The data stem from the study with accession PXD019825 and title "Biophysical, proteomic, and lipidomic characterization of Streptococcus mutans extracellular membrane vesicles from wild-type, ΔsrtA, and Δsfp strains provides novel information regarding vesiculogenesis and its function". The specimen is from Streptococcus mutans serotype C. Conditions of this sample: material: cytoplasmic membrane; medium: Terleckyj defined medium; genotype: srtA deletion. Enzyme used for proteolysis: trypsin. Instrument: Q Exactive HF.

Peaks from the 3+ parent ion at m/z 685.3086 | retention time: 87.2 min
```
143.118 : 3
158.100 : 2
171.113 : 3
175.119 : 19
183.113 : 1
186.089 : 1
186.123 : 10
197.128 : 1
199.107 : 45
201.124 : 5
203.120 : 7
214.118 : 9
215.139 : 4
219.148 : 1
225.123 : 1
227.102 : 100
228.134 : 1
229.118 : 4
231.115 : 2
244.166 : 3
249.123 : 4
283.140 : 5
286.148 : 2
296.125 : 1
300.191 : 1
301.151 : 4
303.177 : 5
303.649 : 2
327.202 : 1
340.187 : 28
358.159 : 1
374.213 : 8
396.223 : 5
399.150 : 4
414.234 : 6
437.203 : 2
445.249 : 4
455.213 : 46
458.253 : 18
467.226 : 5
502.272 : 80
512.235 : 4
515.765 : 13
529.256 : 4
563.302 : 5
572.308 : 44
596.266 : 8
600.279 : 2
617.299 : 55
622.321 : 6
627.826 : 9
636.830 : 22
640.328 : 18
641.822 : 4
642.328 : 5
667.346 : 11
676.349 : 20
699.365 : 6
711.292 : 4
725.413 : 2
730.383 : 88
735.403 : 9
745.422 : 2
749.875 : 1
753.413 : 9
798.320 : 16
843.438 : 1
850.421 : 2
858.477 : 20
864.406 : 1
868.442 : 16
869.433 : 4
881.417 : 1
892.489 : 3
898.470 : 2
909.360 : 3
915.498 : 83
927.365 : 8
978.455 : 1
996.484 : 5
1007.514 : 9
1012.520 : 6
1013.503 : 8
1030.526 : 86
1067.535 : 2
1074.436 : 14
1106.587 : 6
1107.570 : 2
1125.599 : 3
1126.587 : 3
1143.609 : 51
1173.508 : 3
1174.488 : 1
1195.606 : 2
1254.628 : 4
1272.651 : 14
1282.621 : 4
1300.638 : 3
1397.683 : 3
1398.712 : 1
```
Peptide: GLANSQYFVFESDEYER [90%]
Modifications: none; Molecular formula: C92H128N22O32; Monoisotopic mass: 2052.9065 Da; Intensity explained: 8%; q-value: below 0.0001; From protein: UDP-N-acetylmuramate--L-alanine ligase (murC, Q8DSP4); Position in protein: 151-167; Precursor neutral mass: 2052.904 Da
Peak annotations:
a2: 143.118
b2: 171.113
y1: 175.119
y2-H2O: 286.148
y3: 467.226
y4: 596.266
y5: 711.292
y6: 798.320
b8: 881.417
y7-H2O: 909.360
y7: 927.365
y8: 1074.436
y9: 1173.508